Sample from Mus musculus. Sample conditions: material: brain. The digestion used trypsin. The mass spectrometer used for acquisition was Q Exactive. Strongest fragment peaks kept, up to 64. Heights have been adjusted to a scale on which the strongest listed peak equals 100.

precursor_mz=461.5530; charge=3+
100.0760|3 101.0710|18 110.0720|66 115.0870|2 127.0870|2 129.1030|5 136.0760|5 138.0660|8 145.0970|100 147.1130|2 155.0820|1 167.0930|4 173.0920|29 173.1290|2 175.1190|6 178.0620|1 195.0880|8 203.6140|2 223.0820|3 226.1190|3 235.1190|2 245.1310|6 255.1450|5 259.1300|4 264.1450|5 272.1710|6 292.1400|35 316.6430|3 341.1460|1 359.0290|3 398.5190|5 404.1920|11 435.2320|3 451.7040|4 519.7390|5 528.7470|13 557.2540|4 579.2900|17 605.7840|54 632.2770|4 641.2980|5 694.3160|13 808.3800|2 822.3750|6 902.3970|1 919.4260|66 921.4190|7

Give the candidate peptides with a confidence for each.
  TAPGHPQDGSYPR, 99%

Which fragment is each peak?
101.0710 (imm Q); 110.0720 (imm H); 136.0760 (imm Y); 145.0970 (a2); 155.0820 (b2-H2O); 167.0930 (internal GH-CO); 173.0920 (b2); 175.1190 (y1); 195.0880 (internal GH); 226.1190 (internal PQ); 235.1190 (internal HP); 255.1450 (y2-NH3); 272.1710 (y2); 292.1400 (internal PGH); 341.1460 (internal PQD); 404.1920 (y11+++); 435.2320 (y3); 451.7040 (y8-NH3++); 519.7390 (y9-H2O++); 528.7470 (y9++); 557.2540 (y10++); 579.2900 (y5); 605.7840 (y11++); 632.2770 (internal PGHPQD); 641.2980 (y12++); 694.3160 (y6); 822.3750 (y7); 902.3970 (y8-NH3); 919.4260 (y8)